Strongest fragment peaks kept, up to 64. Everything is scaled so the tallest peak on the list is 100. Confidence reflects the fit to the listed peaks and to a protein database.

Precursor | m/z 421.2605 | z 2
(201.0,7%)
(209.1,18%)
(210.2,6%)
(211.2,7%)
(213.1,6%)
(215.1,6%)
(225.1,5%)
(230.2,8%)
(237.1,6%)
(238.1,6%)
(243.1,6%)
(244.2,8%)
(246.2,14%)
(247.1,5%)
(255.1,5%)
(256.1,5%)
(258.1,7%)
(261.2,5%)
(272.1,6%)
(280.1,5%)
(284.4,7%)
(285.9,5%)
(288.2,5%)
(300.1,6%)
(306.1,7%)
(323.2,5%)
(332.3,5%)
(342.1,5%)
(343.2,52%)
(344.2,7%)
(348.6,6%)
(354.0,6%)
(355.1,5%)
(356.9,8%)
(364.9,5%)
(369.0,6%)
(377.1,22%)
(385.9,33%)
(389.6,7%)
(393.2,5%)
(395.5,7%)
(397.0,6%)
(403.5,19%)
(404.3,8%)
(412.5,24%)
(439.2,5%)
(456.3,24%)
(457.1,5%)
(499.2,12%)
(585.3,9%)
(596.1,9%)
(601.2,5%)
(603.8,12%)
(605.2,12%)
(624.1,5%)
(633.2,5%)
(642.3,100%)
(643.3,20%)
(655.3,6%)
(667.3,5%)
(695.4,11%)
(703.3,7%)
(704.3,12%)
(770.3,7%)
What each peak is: 246.2 = y_2, 343.2 = y_3, 456.3 = y_4, 585.3 = y_5, 642.3 = y_6, 385.9 = y_7++, 499.2 = b_5, 596.1 = b_6, 695.4 = b_7, 439.2 = y_4-NH3, 412.5 = prec-H2O++, 457.1 = y_4 isotope, 643.3 = y_6 isotope
Match: AKGELPVK, probability 99%
Matched intensity: 47%
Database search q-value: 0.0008
Observed mass: 840.506 Da
Residues whose order the peaks leave open: none

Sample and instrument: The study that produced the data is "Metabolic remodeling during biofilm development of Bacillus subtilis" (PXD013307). Source organism: Bacillus subtilis subsp. subtilis NCIB 3610 = ATCC 6051 = DSM 10. The sample: strain: NCIB 3610; material: pellicle biofilm cells; time: 32 h. Digestion: trypsin. Fragmentation method: HCD. Fragment tolerance: 0.5 m/z.